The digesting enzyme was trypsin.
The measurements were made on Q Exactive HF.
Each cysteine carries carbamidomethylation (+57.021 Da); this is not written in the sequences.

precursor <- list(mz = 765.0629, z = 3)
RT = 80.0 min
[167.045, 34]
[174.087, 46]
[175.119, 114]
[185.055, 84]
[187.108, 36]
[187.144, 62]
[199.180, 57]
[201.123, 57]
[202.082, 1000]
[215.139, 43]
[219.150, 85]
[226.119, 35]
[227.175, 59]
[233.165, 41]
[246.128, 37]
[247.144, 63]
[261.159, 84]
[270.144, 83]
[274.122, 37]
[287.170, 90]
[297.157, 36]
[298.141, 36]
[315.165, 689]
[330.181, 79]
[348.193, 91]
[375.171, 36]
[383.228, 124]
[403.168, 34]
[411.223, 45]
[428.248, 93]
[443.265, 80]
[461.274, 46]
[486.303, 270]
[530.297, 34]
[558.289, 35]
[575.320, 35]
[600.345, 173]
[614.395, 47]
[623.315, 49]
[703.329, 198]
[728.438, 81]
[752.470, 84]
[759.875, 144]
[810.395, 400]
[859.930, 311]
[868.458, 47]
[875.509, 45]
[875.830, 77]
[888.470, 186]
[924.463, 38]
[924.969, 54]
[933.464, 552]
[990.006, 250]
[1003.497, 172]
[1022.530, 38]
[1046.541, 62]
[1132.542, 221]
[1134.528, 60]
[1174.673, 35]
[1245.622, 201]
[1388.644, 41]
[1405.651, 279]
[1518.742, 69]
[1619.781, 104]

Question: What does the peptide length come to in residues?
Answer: The peptide is 19 residues long.

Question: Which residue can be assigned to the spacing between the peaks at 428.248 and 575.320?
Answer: The gap amounts to 147.072; the matching residue is phenylalanine (F) at residue mass 147.068.

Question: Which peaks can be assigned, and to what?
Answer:
174.087	a2
175.119	y1
185.055	b2-NH3
187.144	int(TI-CO)
199.180	int(LL-CO)
201.123	int(VT)
202.082	b2
215.139	int(TI)
219.150	int(FV-CO)
227.175	int(LL)
233.165	int(LF-CO)
246.128	int(IC-CO)
247.144	int(FV)
261.159	int(LF)
274.122	int(IC)
287.170	a3
297.157	b3-H2O
298.141	b3-NH3
315.165	b3
330.181	int(FVT-H2O)
348.193	int(FVT)
375.171	int(TIC)
411.223	b4-NH3
428.248	b4
461.274	int(LFVT)
486.303	y4
558.289	b5-NH3
575.320	b5
600.345	y5
623.315	y10 2+
703.329	y11 2+
728.438	y6
759.875	y12 2+
810.395	y13 2+
859.930	y14 2+
888.470	y7
924.463	y15-H2O 2+
924.969	y15-H2O 2+ isotope
933.464	y15 2+
990.006	y16 2+
1003.497	y8
1046.541	y17 2+
1132.542	y9
1245.622	y10
1405.651	y11
1518.742	y12
1619.781	y13

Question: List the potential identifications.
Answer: SNLLFVTICLEDCKNPTIR
How sure: 99%

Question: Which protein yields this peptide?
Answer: CS domain-containing protein (100114871, A0A7M7QHC0), residues 19 to 37.